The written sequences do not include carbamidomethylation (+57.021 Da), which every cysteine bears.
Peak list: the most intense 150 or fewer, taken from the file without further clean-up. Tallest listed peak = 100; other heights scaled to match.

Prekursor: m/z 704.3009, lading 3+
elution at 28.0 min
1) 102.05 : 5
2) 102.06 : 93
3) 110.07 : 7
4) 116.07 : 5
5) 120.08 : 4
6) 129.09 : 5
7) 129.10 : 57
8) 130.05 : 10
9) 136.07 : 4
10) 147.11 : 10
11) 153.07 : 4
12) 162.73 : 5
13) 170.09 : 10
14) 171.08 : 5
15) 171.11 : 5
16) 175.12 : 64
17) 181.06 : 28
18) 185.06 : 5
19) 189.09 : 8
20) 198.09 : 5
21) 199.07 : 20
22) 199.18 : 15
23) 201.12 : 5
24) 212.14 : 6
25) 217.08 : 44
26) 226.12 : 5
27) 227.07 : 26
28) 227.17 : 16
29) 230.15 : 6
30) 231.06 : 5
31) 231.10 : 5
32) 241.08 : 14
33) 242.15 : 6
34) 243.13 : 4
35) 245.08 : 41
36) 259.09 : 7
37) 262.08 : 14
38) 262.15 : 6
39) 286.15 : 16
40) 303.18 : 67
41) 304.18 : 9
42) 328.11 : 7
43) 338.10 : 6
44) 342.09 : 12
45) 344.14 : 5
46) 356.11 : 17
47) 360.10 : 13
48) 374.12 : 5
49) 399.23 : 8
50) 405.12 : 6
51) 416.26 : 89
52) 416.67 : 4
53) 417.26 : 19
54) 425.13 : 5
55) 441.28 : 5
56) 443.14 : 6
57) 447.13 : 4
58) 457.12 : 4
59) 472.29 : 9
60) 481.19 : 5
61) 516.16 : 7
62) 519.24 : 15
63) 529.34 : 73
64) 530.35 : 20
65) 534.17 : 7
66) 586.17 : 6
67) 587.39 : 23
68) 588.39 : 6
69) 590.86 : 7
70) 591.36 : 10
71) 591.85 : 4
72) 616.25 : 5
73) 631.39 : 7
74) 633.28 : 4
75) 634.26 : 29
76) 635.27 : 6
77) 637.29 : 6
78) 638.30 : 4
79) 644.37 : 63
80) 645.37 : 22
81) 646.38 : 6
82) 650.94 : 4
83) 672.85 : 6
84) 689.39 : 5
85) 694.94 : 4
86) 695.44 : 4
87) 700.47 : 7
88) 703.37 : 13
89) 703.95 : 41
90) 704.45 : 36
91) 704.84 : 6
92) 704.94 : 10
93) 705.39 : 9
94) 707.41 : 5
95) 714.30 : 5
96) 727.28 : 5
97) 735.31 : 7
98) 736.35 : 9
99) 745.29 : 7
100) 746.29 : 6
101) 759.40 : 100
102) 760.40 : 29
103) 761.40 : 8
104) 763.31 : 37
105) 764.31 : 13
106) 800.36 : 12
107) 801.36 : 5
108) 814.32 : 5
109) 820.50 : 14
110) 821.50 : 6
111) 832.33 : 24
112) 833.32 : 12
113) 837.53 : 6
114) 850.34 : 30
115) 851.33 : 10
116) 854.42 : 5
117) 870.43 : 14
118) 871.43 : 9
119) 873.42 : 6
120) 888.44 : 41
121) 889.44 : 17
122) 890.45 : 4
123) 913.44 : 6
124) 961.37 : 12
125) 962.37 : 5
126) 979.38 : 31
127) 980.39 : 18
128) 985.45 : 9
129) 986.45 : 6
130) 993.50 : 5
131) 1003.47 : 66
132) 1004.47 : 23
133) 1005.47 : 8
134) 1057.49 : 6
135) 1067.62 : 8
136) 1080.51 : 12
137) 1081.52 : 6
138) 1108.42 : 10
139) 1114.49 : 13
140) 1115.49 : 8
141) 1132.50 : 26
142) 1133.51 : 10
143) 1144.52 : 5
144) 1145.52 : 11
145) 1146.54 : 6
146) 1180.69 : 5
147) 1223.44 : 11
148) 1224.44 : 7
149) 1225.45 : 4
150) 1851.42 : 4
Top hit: KTSSDDESEEDEDDLLQR
Confidence: almost certain, 99%
Error: -0.6 ppm | Explained intensity: 69% | Cleavages seen: 14 of 17 | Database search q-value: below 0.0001 | Protein: U3 small nucleolar RNA-associated protein 18 homolog (UTP18, Q9Y5J1) | Precursor neutral mass: 2109.881 Da
What each peak is: Imm-E (102.06); TS-H2O internal (171.08); y1 (175.12); TS internal (189.09); ES-H2O internal (199.07); LL-CO internal (199.18); b2-H2O (212.14); ES internal (217.08); DE-H2O internal (227.07); LL internal (227.17); b2 (230.15); DD internal (231.06); EE-CO internal (231.10); EE-H2O internal (241.08); LQ internal (242.15); DE internal (245.08); EE internal (259.09); y2-NH3 (286.15); y2 (303.18); y2 13C (304.18); DDE-H2O internal (342.09); DDL internal (344.14); EED-H2O internal (356.11); DDE internal (360.10); EED internal (374.12); y3-NH3 (399.23); SSDD internal (405.12); y3 (416.26); b8-H2O^2 (416.67); y3 13C (417.26); b9-H2O^2 (481.19); b5 (519.24); y4 (529.34); y4 13C (530.35); b6-H2O (616.25); b6 (634.26); b6 13C (635.27); y5 (644.37); y5 13C (645.37); y5 13C2 (646.38); a7 (735.31); b7-H2O (745.29); b7-H2O 13C (746.29); y6 (759.40); y6 13C (760.40); b7 (763.31); b7 13C (764.31); b8-H2O (832.33); b8 (850.34); b8 13C (851.33); y7-H2O (870.43); y7-H2O 13C (871.43); y7 (888.44); y7 13C (889.44); y7 13C2 (890.45); b9-H2O (961.37); b9 (979.38); b9 13C (980.39); y8-H2O (985.45); y8-H2O 13C (986.45); y8 (1003.47); y8 13C (1004.47); y8 13C2 (1005.47); b10 (1108.42); y9-H2O (1114.49); y9-H2O 13C (1115.49); y9 (1132.50); y9 13C (1133.51); b11 (1223.44); b11 13C (1224.44); b11 13C2 (1225.45)

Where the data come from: The origin of the sample is Homo sapiens. Proteolytic enzyme: trypsin. MS2 spectra: HCD, acquired on Orbitrap Exploris 240.